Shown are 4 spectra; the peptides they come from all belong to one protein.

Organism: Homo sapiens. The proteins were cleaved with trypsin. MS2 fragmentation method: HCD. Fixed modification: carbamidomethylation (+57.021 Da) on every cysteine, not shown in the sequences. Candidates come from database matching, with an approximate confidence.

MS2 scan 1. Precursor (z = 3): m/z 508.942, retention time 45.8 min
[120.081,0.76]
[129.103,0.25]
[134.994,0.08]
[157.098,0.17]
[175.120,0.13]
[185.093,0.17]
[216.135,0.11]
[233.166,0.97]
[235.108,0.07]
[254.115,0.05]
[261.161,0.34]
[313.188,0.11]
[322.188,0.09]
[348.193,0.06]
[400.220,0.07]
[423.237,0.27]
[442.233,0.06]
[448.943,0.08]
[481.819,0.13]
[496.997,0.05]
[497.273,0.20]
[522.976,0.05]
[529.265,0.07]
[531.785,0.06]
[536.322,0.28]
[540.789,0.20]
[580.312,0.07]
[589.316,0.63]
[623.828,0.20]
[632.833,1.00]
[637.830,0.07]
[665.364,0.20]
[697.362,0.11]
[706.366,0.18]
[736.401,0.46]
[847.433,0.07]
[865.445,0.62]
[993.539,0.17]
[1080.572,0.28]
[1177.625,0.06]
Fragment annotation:
175.120 → y1 +R
322.188 → y2 +F
423.237 → y3 +T
536.322 → y4 +L
665.364 → y5 +E
736.401 → y6 +A
865.445 → y7 +E
993.539 → y8 +K
497.273 → y8 2+
1080.572 → y9 +S
540.789 → y9 2+
1177.625 → y10 +P
589.316 → y10 2+
632.833 → y11 2+ +S
706.366 → y12 2+ +F
261.161 → b2 +LF
348.193 → b3 +S
847.433 → y7-H2O
531.785 → y9-H2O 2+
580.312 → y10-H2O 2+
623.828 → y11-H2O 2+
697.362 → y12-H2O 2+
233.166 → a2
157.098 → SP-CO internal
185.093 → SP internal
216.135 → SK internal
235.108 → FS internal
313.188 → PSK internal
400.220 → SPSK internal
442.233 → PSKE internal
120.081 → imm. F
Assignment: LFSPSKEAELTFR
ID confidence: firm, 99%
Other possibilities: n/a

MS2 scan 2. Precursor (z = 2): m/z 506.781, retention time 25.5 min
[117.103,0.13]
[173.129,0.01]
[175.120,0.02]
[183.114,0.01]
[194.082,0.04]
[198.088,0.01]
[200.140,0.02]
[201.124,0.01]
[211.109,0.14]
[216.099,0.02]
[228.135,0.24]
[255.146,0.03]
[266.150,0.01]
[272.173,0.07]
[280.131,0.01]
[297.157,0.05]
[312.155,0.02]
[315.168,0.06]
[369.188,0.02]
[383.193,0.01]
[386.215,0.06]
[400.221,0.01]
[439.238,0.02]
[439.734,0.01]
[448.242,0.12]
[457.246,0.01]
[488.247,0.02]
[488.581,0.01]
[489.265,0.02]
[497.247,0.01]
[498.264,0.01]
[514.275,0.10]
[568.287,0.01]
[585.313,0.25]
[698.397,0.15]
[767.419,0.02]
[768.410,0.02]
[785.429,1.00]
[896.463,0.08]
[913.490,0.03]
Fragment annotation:
175.120 → y1 +R
272.173 → y2 +P
386.215 → y3 +N
514.275 → y4 +Q
585.313 → y5 +A
698.397 → y6 +L
785.429 → y7 +S
913.490 → y8 +Q
457.246 → y8 2+
228.135 → b2 +VQ
315.168 → b3 +S
255.146 → y2-NH3
369.188 → y3-NH3
497.247 → y4-NH3
568.287 → y5-NH3
767.419 → y7-H2O
768.410 → y7-NH3
896.463 → y8-NH3
448.242 → y8-H2O 2+
211.109 → b2-NH3
297.157 → b3-H2O
200.140 → a2
498.264 → prec-NH3 2+
173.129 → SL-CO internal
183.114 → SL-H2O internal
198.088 → QS-H2O internal
201.124 → SL internal
216.099 → QS internal
400.221 → QSLA internal
Assignment: VQSLAQNPR
ID confidence: firm, 99%
Other possibilities: n/a

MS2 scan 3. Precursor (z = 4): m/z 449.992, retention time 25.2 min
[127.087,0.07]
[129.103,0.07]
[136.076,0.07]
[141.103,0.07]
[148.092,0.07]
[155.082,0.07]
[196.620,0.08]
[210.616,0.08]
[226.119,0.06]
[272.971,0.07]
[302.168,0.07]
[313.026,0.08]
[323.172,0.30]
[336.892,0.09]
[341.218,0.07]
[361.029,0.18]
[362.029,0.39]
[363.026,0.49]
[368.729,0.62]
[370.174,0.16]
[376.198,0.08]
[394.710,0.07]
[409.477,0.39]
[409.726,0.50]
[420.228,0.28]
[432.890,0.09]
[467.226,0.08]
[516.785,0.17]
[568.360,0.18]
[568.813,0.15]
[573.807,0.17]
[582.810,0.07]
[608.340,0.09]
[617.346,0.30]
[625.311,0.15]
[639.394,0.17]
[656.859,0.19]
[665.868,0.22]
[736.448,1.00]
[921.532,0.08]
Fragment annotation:
341.218 → y3 +PPK
568.360 → y5 +AR
639.394 → y6 +A
736.448 → y7 +P
368.729 → y7 2+
921.532 → y9 +GQ
568.813 → y11 2+ +SQ
617.346 → y12 2+ +P
665.868 → y13 2+ +P
370.174 → b5
467.226 → b6 +P
129.103 → y1-H2O
516.785 → y10-NH3 2+
608.340 → y12-H2O 2+
656.859 → y13-H2O 2+
127.087 → GP-CO internal
155.082 → GP internal
226.119 → QP internal
323.172 → PAGP internal
420.228 → PAGPP internal
Assignment: GSPAGPPPSQGQPAARPPK
ID confidence: firm, 99%
Other possibilities: n/a

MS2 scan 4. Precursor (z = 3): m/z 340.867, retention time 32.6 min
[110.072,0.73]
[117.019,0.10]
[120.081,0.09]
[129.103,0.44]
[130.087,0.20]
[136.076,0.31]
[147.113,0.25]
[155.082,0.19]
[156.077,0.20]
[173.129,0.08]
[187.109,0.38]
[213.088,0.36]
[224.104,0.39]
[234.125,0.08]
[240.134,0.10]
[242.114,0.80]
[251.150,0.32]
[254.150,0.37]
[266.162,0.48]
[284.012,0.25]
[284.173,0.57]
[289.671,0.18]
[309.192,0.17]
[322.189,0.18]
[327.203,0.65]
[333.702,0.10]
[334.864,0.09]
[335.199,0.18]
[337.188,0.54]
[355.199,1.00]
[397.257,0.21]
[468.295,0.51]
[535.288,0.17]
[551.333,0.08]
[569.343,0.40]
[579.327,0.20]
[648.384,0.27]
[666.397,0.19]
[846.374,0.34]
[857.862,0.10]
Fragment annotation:
147.113 → y1 +K
284.173 → y2 +H
397.257 → y3 +L
468.295 → y4 +A
569.343 → y5 +T
666.397 → y6 +P
333.702 → y6 2+
155.082 → b2 +PG
242.114 → b3 +S
355.199 → b4 +L
129.103 → y1-H2O
130.087 → y1-NH3
266.162 → y2-H2O
551.333 → y5-H2O
648.384 → y6-H2O
224.104 → b3-H2O
337.188 → b4-H2O
535.288 → b6-H2O
327.203 → a4
334.864 → prec-H2O 3+
251.150 → LH internal
322.189 → ALH internal
110.072 → imm. H
Assignment: PGSLPTALHK
ID confidence: firm, 99%
Other possibilities: n/a

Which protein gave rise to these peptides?
Protein cramped-like (CRAMP1, Q96RY5).

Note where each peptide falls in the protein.
VQSLAQNPR (336-344), GSPAGPPPSQGQPAARPPK (644-662), PGSLPTALHK (717-726), LFSPSKEAELTFR (846-858).

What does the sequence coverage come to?
4% of the protein: 51 of 1269 residues.